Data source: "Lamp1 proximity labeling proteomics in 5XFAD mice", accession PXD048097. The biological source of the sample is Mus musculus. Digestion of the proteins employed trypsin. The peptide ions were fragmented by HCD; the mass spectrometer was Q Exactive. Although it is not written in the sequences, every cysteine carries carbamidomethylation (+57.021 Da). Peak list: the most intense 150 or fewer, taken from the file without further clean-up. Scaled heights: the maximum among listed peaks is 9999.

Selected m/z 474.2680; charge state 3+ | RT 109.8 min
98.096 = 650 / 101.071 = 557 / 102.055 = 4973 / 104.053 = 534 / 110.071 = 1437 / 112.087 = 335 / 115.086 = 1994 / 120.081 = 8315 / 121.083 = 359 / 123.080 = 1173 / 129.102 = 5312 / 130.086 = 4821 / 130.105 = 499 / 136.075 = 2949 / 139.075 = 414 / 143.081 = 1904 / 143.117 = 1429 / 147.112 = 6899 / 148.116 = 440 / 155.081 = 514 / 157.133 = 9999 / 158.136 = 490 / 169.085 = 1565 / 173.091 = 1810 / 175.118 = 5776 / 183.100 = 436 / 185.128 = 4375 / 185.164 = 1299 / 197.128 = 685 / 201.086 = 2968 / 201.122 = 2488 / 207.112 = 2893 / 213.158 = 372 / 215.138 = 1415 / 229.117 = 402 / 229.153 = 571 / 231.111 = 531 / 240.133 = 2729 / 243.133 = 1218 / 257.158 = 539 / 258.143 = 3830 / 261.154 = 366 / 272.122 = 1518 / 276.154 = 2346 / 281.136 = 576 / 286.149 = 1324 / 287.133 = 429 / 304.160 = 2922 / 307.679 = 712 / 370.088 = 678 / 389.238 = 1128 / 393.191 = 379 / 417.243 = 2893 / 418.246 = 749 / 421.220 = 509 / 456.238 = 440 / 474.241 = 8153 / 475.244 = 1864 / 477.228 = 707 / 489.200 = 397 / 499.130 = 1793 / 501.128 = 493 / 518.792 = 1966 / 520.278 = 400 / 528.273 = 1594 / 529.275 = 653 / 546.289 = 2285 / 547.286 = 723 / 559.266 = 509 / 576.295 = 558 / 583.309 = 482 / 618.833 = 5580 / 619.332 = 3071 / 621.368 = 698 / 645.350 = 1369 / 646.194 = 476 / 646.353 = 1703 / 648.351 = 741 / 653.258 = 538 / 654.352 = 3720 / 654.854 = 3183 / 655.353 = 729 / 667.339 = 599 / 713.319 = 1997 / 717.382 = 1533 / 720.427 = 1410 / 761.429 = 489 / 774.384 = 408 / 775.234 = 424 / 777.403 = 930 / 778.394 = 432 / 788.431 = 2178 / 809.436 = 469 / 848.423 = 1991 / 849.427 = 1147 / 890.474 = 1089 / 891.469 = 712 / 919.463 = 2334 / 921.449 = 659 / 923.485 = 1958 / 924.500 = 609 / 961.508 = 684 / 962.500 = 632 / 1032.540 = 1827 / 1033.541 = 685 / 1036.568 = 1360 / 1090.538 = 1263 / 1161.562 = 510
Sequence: LAAELNK[+14.0157]FMLEK
P(correct): 85%
Mods: methylation on K7 | Theoretical neutral mass: 1419.7796 Da | Precursor mass error: +1.8 ppm | Matched intensity: 46% | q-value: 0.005 | Order taken from the database: N6-K7
Fragment annotation:
157.13	a2
120.08	Imm-F
147.11	y1
618.83	y10^2
129.10	y1-H2O
102.06	Imm-E
130.09	y1-NH3
185.13	b2
258.14	y2-H2O
654.35	y11^2
654.85	y11^2 iso1
619.33	y10^2 iso1
276.15	y2
518.79	y8^2
923.49	y7
1032.54	b9
272.12	internal-AAE
645.35	y11-H2O^2
1036.57	y8
389.24	y3
655.35	y11^2 iso2
1033.54	b9 iso1
667.34	y5
104.05	Imm-M
130.11	y1-H2O iso1
158.14	a2 iso1
583.31	y9^2
148.12	y1 iso1
520.28	y4
121.08	Imm-F iso1